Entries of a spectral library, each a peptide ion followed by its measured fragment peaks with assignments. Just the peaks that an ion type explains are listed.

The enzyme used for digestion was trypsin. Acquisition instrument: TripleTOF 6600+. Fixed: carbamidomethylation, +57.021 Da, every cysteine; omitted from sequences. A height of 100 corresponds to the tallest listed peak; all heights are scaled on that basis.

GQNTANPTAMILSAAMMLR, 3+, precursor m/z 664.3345
(104.054 13%) imm. M,
(169.062 5%) b2-NH3+,
(175.120 5%) y1+,
(186.087 19%) b2+,
(216.099 9%) int NT,
(288.202 6%) y2+,
(401.182 8%) b4+,
(419.244 11%) y3+,
(454.207 5%) b5-H2O+,
(472.216 8%) b5+,
(514.268 5%) int PTAMI,
(550.288 24%) y4+,
(569.236 9%) b6-NH3+,
(586.262 13%) b6+,
(621.323 59%) y5+,
(692.359 52%) y6+,
(703.373 8%) y13++,
(767.340 7%) b8-NH3+,
(779.394 100%) y7+,
(837.382 9%) b9-H2O+,
(838.378 14%) b9-NH3+,
(855.400 33%) b9+,
(892.486 70%) y8+,
(968.436 8%) b10-H2O+,
(969.415 16%) b10-NH3+,
(986.445 44%) b10+,
(1005.562 18%) y9+,
(1082.510 10%) b11-NH3+,
(1099.536 21%) b11+,
(1136.618 10%) y10+,
(1207.637 12%) y11+,
(1405.735 8%) y13+
Probability correct: 0.99

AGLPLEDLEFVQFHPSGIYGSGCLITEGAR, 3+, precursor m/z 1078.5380
(211.144 16%) int LP,
(311.209 14%) a4+,
(339.201 16%) b4+,
(424.288 22%) a5+,
(452.287 12%) b5+,
(455.213 54%) int PLED,
(678.357 12%) b7-H2O+,
(696.354 19%) b7+,
(809.446 16%) b8+,
(887.927 12%) y17++,
(976.502 16%) y9+,
(1016.477 22%) y19-H2O++,
(1025.493 40%) y19++,
(1120.529 25%) y11+,
(1283.602 34%) y12+,
(1391.665 62%) y25++,
(1496.724 63%) y27++,
(1637.798 22%) y16+,
(1921.918 16%) y18+,
(2149.045 37%) y20+,
(2296.112 54%) y21+,
(2425.175 50%) y22+,
(2538.279 43%) y23+,
(2653.282 59%) y24+,
(2895.410 31%) y26+,
(2992.450 100%) y27+
Probability correct: 0.99